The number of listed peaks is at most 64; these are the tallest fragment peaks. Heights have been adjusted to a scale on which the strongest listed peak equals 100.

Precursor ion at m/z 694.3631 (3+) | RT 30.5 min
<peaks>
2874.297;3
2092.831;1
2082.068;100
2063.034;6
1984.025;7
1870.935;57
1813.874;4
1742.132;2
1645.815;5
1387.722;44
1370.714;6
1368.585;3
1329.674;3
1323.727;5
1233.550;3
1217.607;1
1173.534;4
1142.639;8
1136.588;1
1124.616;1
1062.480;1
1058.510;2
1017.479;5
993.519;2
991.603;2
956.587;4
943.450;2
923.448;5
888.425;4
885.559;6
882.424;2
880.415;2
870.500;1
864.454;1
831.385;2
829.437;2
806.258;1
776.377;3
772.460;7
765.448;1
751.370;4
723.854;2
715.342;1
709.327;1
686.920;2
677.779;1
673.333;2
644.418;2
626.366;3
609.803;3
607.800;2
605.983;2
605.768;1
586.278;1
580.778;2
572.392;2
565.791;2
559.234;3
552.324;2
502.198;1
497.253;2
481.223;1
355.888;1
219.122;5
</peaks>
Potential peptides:
1. PIGPASLEVSLHEGDQIYR	very strong
Elemental formula: C92H145N25O30; Mass error: +4.1 ppm; Bonds covered: 10 of 18; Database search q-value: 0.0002; Protein match: Proteasome subunit beta type-1 (AM587_10009291, W2MD44); Location: 328-346; Species: Phytophthora nicotianae; Measured neutral mass: 2080.067 Da
Interpreted peaks:
- y9^2, 565.79
- y6, 751.37
- y7, 880.42
- y8, 1017.48
- y10, 1217.61
- b14, 1387.72
- y14, 1645.82
- y16, 1813.87
- y17, 1870.94
- y18, 1984.03

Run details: The biological material was derived from Phytophthora nicotianae. The study asks which membrane proteins of Phytophthora parasitica zoospores could mediate environmental sensing, and whether they are polarized between flagella and cell body. Flagella and cell bodies were separated by vortexing, enriched for membrane proteins, gel-fractionated into bands and analysed by label-free LC-MS/MS in four biological replicates per fraction. Experimental condition: material: zoospore flagella membrane fraction; time: zoospore stage; medium: V8 liquid medium, then 2% water agar for 7 days, zoospores released in water; extract: membrane-enriched (Mem-PER), SDS-PAGE gel band in-gel tryptic digest. The proteins had been digested by trypsin. Instrument = timsTOF Pro.